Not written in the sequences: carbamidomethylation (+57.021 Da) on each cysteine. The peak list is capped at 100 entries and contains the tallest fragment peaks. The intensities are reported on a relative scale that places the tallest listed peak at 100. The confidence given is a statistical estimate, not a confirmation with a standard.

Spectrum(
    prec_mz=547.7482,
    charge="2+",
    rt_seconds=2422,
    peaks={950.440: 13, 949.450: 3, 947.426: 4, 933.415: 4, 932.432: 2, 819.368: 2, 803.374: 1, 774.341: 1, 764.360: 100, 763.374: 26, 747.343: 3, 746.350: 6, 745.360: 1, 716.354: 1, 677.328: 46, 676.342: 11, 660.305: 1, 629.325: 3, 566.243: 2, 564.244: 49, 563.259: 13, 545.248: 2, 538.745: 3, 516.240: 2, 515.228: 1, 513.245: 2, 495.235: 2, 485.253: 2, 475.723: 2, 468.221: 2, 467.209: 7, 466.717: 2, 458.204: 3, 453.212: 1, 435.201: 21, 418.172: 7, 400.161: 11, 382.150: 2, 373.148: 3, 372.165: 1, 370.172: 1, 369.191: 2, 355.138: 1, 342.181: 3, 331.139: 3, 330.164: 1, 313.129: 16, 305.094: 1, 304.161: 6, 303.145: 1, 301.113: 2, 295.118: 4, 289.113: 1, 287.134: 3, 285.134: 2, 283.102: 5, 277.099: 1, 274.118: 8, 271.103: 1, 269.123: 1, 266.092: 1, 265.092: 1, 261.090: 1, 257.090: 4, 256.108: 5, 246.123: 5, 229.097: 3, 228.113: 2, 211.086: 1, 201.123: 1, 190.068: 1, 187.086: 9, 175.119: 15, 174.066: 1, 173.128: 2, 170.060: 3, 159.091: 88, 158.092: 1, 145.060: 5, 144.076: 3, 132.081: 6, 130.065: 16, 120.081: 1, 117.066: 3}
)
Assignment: GSWSIQ(+0.98)MER
Confidence: firm, 99%
Next best: none found
Modifications: deamidation on Q6; Chemical formula: C46H71N13O16S; Theoretical neutral mass: 1093.4862 Da; Matched intensity: 72%; Cleavages seen: 7 of 8; Protein match: Radial spoke head protein 9 homolog (RSPH9, Q9H1X1); Organism: Homo sapiens; Precursor neutral mass: 1093.482 Da
Peak annotations:
y1: 175.119
y2: 304.161
y3: 435.201
y4: 564.244
y5: 677.328
y6: 764.360
y7: 950.440
y7++: 475.723
b2: 145.060
b3: 331.139
b4: 418.172
y1-NH3: 158.092
y2-NH3: 287.134
y5-H2O++: 330.164
y6-H2O: 746.350
y7-H2O: 932.432
y7-NH3: 933.415
y7-H2O++: 466.717
y7-NH3++: 467.209
b3-H2O: 313.129
b4-H2O: 400.161
b5-H2O: 513.245
a2: 117.066
a3: 303.145
precursor-H2O++: 538.745
internal SI-CO: 173.128
internal SI: 201.123
internal SW-CO: 246.123
internal SW-H2O: 256.108
internal Q(+0.98)M: 261.090
internal SW: 274.118
imm(W): 159.091

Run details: The sample under study is from Homo sapiens. Enzyme used for proteolysis: trypsin. Tandem mass spectra were obtained by HCD.